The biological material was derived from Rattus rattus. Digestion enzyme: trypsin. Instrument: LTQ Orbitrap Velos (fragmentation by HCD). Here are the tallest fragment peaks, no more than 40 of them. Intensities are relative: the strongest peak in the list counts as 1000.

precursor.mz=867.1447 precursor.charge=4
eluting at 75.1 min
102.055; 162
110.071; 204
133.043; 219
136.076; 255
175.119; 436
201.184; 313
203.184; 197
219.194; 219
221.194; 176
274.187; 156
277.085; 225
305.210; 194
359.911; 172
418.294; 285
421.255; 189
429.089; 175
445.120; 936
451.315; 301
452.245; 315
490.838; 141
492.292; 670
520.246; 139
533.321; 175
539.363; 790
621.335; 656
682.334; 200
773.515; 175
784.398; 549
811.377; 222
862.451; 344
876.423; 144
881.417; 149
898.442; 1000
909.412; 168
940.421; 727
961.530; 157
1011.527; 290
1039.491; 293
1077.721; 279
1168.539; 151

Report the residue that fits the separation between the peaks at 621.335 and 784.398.
The two peaks differ by 163.063; this matches tyrosine (Y), residue mass 163.063.

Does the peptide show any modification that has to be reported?
Yes. On the peptide: an iTRAQ 8-plex tag on the N-terminus, oxidation on M1, oxidation on M8 and carbamidomethylation on C19.

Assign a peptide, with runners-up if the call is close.
[iTRAQ8plex]-M[Oxidation]TEEEVEM[Oxidation]LVAGHEDSNGC[Carbamidomethyl]INYEAFVR
ID confidence: 0.99

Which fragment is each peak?
102.06,imm E
110.07,imm H
133.04,imm C(cam)
136.08,imm Y
175.12,y1
274.19,y2
277.09,int(EM[Oxidation])
305.21,tag ion
421.26,y3
452.25,b1
492.29,y4
520.25,int(INYE)
621.34,y5
682.33,b3
784.40,y6
811.38,b4
876.42,b5-64
881.42,y7-17
898.44,y7
940.42,b5
1011.53,y8
1039.49,b6
1168.54,b7

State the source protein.
Myosin light polypeptide 6 (rCG_42490, A6KSE2, Rattus norvegicus), residues 134 to 160.

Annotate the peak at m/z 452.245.
The ion b1 accounts for m/z 452.245: the first residue (M), charge 1+.

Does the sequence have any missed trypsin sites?
Missed sites: 0.